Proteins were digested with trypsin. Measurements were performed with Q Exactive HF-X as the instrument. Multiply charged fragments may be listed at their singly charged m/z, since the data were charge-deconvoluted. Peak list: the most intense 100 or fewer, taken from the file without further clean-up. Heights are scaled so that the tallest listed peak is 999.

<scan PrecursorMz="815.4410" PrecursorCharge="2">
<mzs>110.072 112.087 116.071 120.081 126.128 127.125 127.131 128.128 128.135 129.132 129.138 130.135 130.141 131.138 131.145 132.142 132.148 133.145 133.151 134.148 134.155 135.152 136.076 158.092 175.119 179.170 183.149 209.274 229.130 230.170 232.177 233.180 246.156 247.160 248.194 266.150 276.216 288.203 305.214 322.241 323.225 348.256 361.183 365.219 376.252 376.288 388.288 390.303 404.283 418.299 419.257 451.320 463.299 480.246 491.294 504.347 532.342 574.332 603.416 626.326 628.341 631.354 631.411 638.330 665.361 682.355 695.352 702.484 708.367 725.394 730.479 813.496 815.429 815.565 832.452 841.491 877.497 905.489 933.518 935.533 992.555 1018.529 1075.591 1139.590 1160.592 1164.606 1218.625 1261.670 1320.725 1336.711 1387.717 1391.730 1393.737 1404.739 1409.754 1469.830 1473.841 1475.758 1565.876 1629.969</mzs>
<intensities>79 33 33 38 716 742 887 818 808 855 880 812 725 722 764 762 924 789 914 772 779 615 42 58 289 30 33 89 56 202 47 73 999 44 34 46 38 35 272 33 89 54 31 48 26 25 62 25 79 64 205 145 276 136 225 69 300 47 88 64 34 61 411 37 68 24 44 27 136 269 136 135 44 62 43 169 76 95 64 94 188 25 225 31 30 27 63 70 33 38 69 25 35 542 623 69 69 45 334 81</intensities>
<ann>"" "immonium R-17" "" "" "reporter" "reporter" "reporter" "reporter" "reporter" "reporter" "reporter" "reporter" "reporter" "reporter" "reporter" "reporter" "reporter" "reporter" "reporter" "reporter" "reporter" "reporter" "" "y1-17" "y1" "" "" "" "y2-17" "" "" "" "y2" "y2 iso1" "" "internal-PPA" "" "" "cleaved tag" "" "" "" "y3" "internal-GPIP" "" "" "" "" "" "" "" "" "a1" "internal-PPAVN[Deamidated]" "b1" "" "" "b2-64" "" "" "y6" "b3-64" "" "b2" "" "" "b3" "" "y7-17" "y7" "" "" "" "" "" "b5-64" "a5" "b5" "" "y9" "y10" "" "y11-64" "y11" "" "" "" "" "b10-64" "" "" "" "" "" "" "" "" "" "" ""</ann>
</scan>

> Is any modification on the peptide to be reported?
Yes. Modification list: a TMTpro tag on the N-terminus, oxidation on M2 and deamidation on N10.

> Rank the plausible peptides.
[TMTpro]-WM[Oxidation]GPIPPAVN[Deamidated]AR
Assignment confidence: confident, 99%

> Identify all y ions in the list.
y1, y2, y3, y6, y7, y9, y10 and y11.

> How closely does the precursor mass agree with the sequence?
theoretical_mz=815.4407; error=+0.3 ppm.

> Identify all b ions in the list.
b1, b2, b3 and b5.